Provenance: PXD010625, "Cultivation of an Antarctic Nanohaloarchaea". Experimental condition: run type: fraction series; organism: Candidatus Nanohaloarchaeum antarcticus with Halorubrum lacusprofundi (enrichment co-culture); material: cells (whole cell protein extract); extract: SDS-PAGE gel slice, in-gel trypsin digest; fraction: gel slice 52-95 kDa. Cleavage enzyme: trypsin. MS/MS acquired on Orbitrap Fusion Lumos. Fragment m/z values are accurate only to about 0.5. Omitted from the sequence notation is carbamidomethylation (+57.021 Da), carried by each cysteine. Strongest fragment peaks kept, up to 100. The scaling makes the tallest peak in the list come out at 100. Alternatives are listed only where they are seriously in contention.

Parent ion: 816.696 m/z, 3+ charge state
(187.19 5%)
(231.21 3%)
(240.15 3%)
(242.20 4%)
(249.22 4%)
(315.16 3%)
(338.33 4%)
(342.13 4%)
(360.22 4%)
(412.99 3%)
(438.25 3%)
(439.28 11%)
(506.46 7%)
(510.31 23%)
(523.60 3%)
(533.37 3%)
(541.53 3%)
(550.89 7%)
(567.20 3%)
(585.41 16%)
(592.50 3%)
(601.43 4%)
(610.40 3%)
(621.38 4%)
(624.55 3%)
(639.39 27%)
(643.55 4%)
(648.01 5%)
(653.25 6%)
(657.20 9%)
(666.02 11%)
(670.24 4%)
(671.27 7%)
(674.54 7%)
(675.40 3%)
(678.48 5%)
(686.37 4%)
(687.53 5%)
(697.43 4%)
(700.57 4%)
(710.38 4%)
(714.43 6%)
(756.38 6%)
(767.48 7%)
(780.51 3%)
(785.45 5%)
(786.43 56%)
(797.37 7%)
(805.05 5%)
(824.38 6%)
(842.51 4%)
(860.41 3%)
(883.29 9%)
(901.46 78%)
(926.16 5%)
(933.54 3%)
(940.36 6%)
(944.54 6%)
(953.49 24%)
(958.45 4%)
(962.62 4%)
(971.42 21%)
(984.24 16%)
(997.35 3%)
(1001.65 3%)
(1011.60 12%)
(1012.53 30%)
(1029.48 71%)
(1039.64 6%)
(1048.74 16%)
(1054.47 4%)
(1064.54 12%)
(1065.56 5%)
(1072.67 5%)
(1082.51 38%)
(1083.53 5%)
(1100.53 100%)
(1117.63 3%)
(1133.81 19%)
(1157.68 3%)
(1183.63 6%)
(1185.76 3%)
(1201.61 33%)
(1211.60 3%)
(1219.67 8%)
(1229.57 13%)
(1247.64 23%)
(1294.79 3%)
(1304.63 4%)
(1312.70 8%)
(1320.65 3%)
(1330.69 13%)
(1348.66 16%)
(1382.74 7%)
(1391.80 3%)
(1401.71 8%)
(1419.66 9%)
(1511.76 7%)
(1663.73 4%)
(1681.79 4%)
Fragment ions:
338.33 y2
439.28 y3
510.31 y4
639.39 y5
786.43 y6
901.46 y7
1029.48 y8
1201.61 y10
601.43 y10++
1663.73 y14
187.19 b2
671.27 b6
785.45 b7
842.51 b8
971.42 b9
1247.64 b11
1419.66 b13
710.38 b13++
621.38 y5-H2O
1012.53 y8-NH3
1183.63 y10-H2O
767.48 b7-H2O
824.38 b8-H2O
953.49 b9-H2O
1229.57 b11-H2O
666.02 b12-H2O++ or y11-H2O++
1100.53 y9 or b10
1330.69 y11-H2O or b12-H2O
1348.66 y11 or b12
Candidates:
#1 EGVTFHNGEEFTAQDFEATYR [99%]
Mods: none
Theoretical neutral mass: 2447.0666 Da
Matched intensity: 60%
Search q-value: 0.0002
Order not fixed by the main ion series: E1-G2, V3-H6, E10-F11, T12-A13, Y20-R21